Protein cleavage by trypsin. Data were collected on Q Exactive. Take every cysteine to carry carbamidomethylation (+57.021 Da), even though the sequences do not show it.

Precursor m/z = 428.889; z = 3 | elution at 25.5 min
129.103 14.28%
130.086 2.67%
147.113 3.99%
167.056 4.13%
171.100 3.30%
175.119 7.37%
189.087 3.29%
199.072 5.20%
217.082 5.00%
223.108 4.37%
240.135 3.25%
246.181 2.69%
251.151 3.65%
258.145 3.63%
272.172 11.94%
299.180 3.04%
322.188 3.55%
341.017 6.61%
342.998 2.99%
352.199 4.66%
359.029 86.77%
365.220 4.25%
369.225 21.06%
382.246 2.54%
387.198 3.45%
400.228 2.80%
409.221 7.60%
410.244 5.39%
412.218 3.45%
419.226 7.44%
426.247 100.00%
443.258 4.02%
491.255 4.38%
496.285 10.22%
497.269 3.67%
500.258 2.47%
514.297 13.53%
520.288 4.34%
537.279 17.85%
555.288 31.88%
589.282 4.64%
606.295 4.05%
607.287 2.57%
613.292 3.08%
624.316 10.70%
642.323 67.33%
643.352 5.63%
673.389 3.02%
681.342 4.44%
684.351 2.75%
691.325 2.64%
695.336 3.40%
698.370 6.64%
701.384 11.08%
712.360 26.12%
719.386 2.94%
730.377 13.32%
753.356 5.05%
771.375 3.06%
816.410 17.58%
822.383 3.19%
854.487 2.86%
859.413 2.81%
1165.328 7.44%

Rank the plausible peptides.
KLGQSESQ[Deamidated]GPPR (99%)

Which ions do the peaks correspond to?
175.119 is y1; 189.087 is internal SE-CO; 199.072 is internal SE-H2O; 217.082 is internal SE; 272.172 is y2; 352.199 is y3-NH3; 369.225 is y3; 409.221 is y4-NH3; 410.244 is b4-NH3; 426.247 is y4; 496.285 is b5-H2O; 497.269 is b5-NH3; 514.297 is b5; 555.288 is y5; 624.316 is y6-H2O; 642.323 is y6; 643.352 is b6; 712.360 is b7-H2O; 730.377 is b7; 753.356 is y7-H2O; 771.375 is y7; 859.413 is b8

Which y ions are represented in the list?
y1, y2, y3, y4, y5, y6 and y7.

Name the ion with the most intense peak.
At m/z 426.247: y4, corresponding to the last 4 residues (GPPR), charge 1+.

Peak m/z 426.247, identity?
m/z 426.247 is y4: the last 4 residues (GPPR), charge 1+.

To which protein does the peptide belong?
26S proteasome non-ATPase regulatory subunit 9 (PSMD9, O00233), residues 123 to 134.